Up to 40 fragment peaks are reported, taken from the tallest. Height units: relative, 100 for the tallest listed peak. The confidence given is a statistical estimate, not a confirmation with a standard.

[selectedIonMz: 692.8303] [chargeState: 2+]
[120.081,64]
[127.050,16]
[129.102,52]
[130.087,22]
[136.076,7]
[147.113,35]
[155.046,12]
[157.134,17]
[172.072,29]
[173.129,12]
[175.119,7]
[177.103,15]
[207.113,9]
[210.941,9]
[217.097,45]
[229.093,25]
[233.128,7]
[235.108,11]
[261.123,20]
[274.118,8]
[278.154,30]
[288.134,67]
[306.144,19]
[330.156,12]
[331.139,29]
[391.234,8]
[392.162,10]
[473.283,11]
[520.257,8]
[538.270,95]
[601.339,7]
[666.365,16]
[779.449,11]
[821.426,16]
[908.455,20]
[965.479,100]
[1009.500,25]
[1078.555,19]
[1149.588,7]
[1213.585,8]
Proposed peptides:
* GNGFDDLKPYMK - 99%
PTMs: none
Molecular formula: C62H93N15O19S
Calculated mass: 1383.6493 Da
Mass error: -2.3 ppm
Matched intensity: 50%
Backbone bonds with an ion: 8 of 11
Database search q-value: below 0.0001
Protein match: UDP-N-acetylmuramoylalanine--D-glutamate ligase (murD, Q03522)
Taxon: Bacillus subtilis
Precursor neutral mass: 1383.646 Da
Stretches of unproven order: G1-N2, P9-Y10
Peak assignments: {"y1": 147.113, "y2": 278.154, "y4": 538.270, "y5": 666.365, "y6": 779.449, "y8": 1009.500, "y10": 1213.585, "b2": 172.072, "b3": 229.093, "y1-18": 129.102, "y1-17": 130.087, "y2-17": 261.123, "y4-18": 520.257, "b2-17": 155.046, "int(PYM)": 392.162, "immonium F": 120.081, "immonium Y": 136.076}

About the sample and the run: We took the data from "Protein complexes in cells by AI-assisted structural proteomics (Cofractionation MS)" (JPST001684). Sample: Bacillus subtilis subsp. subtilis str. 168. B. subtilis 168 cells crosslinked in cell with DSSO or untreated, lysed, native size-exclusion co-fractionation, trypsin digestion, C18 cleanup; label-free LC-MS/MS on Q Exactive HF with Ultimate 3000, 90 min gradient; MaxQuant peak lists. Experimental condition: strain: 168. The enzyme used for digestion was trypsin.